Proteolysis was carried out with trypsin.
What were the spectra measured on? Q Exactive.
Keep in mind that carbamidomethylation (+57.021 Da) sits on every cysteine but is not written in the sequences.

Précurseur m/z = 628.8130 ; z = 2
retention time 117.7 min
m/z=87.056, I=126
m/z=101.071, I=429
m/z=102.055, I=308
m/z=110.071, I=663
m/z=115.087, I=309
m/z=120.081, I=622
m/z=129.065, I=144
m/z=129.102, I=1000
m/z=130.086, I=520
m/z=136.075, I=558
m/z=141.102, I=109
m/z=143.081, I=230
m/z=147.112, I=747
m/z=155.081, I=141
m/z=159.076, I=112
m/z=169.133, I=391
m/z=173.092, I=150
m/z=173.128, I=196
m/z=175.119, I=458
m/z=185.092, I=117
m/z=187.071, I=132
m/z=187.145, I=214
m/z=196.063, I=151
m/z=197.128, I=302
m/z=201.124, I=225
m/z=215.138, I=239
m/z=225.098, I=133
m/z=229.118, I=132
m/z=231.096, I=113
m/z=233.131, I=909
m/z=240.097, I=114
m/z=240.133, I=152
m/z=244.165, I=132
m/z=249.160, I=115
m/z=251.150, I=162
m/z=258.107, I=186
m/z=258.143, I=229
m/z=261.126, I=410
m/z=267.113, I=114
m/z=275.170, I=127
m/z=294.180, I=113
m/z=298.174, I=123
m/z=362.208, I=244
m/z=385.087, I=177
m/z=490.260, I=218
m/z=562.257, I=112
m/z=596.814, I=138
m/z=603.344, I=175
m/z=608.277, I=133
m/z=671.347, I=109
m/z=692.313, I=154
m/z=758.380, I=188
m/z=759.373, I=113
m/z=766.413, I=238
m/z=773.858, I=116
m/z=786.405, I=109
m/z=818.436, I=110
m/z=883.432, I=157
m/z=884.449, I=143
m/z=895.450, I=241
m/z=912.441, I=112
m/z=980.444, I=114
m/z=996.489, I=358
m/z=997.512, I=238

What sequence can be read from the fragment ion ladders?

The precursor sits at m/z 628.8130 with charge 2+, so the neutral mass is 1255.611 Da.

y series read C-terminus first; origin at water plus a proton (19.018):
y1 147.112: +128.094 = K
y2 275.170: +128.058 = Q
y4 490.260: +215.090 = possibly N + T, or Q + S
y5 603.344: +113.084 = L/I
y6 766.413: +163.069 = Y
y7 895.450: +129.037 = E
y8 996.489: +101.039 = T
What remains between the final y ion and the whole peptide (MH+)? 260.13 = possibly L/I + M(+15.99), or P + Y

Result: <gap 260.13>TEYL<gap 215.090>QK, incomplete where a mass is shown. L stands for leucine or isoleucine, which have the same mass.

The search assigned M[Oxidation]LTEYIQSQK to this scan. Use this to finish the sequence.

Gap 260.13 -> M[Oxidation]L (260.119)
Gap 215.090 -> QS (215.091)
Its calculated mass is 1255.612 Da, and the precursor gives 1255.611.

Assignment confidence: confident
Peak assignments: 147.112: y1; 275.170: y2; 490.260: y4; 603.344: y5; 766.413: y6; 895.450: y7; 996.489: y8; 261.126: b2; 129.102: y1-H2O; 130.086: y1-NH3; 258.143: y2-NH3; 197.128: b2-CH4SO; 298.174: b3-CH4SO; 233.131: a2; 596.814: precursor-CH4SO^2; 101.071: immonium Q; 102.055: immonium E; 136.075: immonium Y